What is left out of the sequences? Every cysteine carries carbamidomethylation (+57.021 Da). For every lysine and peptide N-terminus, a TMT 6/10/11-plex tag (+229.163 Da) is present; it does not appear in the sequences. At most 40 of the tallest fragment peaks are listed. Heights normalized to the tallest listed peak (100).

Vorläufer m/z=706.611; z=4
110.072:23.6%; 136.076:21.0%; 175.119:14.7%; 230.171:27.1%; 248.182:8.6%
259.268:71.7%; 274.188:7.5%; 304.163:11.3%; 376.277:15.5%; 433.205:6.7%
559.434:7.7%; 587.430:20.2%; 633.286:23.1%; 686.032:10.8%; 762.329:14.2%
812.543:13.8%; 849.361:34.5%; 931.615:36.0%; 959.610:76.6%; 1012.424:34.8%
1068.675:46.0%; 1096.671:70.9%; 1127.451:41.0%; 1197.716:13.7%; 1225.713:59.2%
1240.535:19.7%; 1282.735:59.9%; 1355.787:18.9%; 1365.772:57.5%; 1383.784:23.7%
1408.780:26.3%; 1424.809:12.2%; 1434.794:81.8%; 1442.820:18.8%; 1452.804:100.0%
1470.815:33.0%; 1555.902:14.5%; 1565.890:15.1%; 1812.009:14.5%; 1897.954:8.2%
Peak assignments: 175.12 -> y(1)+, 304.16 -> y(2)+, 433.21 -> y(3)+, 633.29 -> y(5)+, 762.33 -> y(6)+, 849.36 -> y(7)+, 1012.42 -> y(8)+, 1127.45 -> y(9)+, 1240.54 -> y(10)+, 587.43 -> b(1)+, 812.54 -> b(4)+, 959.61 -> b(5)+, 1096.67 -> b(6)+, 1225.71 -> b(7)+, 1282.74 -> b(8)+, 1383.78 -> b(9)+, 1470.82 -> b(10)+, 1812.01 -> b(13)+, 1365.77 -> b(9)-H2O+, 1452.80 -> b(10)-H2O+, 1565.89 -> b(11)-H2O+, 559.43 -> a(1)+, 931.62 -> a(5)+, 1068.68 -> a(6)+, 1197.72 -> a(7)+, 1355.79 -> a(9)+, 1442.82 -> a(10)+, 110.07 -> Imm-H, 136.08 -> Imm-Y, 230.17 -> whole tag
Proposed peptide: KPAGFHEGTSIIDYSEAEEER
Match probability: 0.99
Chemical formula: C118[13C]8H193N29[15N]2O42
Protein: Uncharacterized protein YhbB (yhbB, O31589)
Order not shown by the fragments: P2-G4, A17-E18

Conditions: Sample origin: Bacillus subtilis PY79. Sample conditions: strain: PY79; material: mature spores; extract: high pH reversed-phase peptide fraction; fraction: 3. Enzyme used for proteolysis: trypsin. MS instrument: Orbitrap Fusion.